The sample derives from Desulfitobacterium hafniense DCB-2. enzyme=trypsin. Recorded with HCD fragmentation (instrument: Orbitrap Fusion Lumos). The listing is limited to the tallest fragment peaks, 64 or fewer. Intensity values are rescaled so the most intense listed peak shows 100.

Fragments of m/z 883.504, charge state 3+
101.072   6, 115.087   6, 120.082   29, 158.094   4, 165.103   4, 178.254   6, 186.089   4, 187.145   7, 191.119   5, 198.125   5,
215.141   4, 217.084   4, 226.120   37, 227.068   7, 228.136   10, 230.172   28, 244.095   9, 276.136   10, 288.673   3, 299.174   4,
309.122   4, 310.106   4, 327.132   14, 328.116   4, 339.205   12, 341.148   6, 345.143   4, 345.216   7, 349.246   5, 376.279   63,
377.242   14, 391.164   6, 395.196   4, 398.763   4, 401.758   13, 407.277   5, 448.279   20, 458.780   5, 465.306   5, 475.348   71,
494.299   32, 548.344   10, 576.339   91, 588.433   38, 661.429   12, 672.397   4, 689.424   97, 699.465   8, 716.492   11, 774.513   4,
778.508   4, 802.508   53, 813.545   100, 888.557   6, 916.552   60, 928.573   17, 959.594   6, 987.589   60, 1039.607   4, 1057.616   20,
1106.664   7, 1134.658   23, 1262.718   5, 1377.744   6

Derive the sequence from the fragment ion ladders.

The precursor has m/z 883.504 and charge 3+, which gives a neutral mass of 2647.490 Da.

y series from the C-terminal end, starting value H2O + H+ (19.018):
y1 376.279: +357.261 = K(+229.16)
y2 475.348: +99.069 = V
y3 588.433: +113.085 = L/I
y4 716.492: +128.059 = Q
y5 813.545: +97.053 = P
y6 928.573: +115.028 = D
y7 1057.616: +129.043 = E
Last y ion to whole peptide (MH+): 1590.88 = an unassigned stretch

b ladder, read from the N-terminal end, beginning with a proton (1.007):
b1 377.242: +376.235 = F with the terminal +229.16
b2 448.279: +71.037 = A
b3 576.339: +128.060 = Q
b4 689.424: +113.085 = L/I
b5 802.508: +113.084 = L/I
b6 916.552: +114.044 = N
b7 987.589: +71.037 = A
b8 1134.658: +147.069 = F
b9 1262.718: +128.060 = Q
b10 1377.744: +115.026 = D

The complement of y 1057.616 lies 214.14 from b 1377.744: possibly L/I + T

From these steps alone: [TMT6plex]-FAQLLNAFQD{214.14}EDPQLVK[TMT6plex]. L stands for leucine or isoleucine, which have the same mass.

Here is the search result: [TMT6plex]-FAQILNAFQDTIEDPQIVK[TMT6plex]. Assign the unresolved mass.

TI accounts for the 214.14 gap (calc. 214.132).
The whole peptide comes to 2647.463 Da, against 2647.490 measured.

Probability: 99%
Peak assignments: 101.072 imm(Q), 120.082 imm(F), 158.094 internal NA-28, 186.089 internal NA, 187.145 internal TI-28, 198.125 internal PQ-28, 215.141 internal TI, 217.084 internal DT, 226.120 internal PQ, 228.136 internal LN, 230.172 whole tag, 244.095 internal QD, 276.136 internal FQ, 299.174 internal LNA, 327.132 internal QDT-18, 339.205 internal PQI, 341.148 internal DPQ, 345.143 internal QDT, 349.246 a1, 376.279 y1, 377.242 b1, 391.164 internal FQD, 398.763 y5-17(2+), 407.277 y5(2+), 448.279 b2, 475.348 y2, 548.344 a3, 576.339 b3, 588.433 y3, 661.429 a4, 672.397 b4-17, 689.424 b4, 699.465 y4-17, 716.492 y4, 774.513 a5, 802.508 b5, 813.545 y5, 888.557 a6, 916.552 b6, 928.573 y6, 959.594 a7, 987.589 b7, 1039.607 y7-18, 1057.616 y7, 1106.664 a8, 1134.658 b8, 1262.718 b9, 1377.744 b10